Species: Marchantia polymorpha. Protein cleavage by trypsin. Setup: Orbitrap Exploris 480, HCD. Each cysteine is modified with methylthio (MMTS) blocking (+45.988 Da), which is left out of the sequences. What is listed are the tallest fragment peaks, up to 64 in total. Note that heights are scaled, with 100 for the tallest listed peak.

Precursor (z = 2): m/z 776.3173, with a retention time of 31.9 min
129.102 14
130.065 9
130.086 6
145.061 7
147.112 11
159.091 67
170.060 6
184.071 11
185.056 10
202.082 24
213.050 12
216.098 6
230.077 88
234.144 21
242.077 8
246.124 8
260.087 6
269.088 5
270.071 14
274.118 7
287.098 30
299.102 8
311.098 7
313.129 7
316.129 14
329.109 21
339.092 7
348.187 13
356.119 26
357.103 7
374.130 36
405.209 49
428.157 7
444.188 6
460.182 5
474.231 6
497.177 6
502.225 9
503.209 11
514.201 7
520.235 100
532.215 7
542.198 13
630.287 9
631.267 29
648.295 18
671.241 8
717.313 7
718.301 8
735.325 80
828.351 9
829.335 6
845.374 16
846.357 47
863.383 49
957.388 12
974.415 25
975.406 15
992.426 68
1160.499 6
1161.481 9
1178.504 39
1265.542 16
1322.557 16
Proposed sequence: NDGSWEQSQN[Deamidated]GNSK
How sure: almost certain, 99%
Formula: C61H90N20O28 | Precursor mass error: -2.1 ppm | Intensity explained: 88% | Bond coverage: 12 of 13 | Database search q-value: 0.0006 | Protein: Sigma 54 modulation/S30EA ribosomal protein C-terminal domain-containing protein (AXG93_1513s1140, A0A176W9G9) | Protein's organism: Marchantia polymorpha | Neutral mass: 1550.620 Da
Peak assignments:
mz,ion
147.112,y1
234.144,y2
348.187,y3
405.209,y4
520.235,y5
648.295,y6
735.325,y7
863.383,y8
992.426,y9
1178.504,y10
1265.542,y11
1322.557,y12
230.077,b2
287.098,b3
374.130,b4
129.102,y1-H2O
130.086,y1-NH3
502.225,y5-H2O
503.209,y5-NH3
630.287,y6-H2O
631.267,y6-NH3
717.313,y7-H2O
718.301,y7-NH3
845.374,y8-H2O
846.357,y8-NH3
974.415,y9-H2O
975.406,y9-NH3
1160.499,y10-H2O
1161.481,y10-NH3
213.050,b2-NH3
269.088,b3-H2O
270.071,b3-NH3
356.119,b4-H2O
357.103,b4-NH3
542.198,b5-H2O
671.241,b6-H2O
202.082,a2
145.061,int GS
216.098,int QS
242.077,int DGS-H2O
246.124,int SW-CO
260.087,int DGS
274.118,int SW
316.129,int WE
444.188,int WEQ
460.182,int GSWE
159.091,W immonium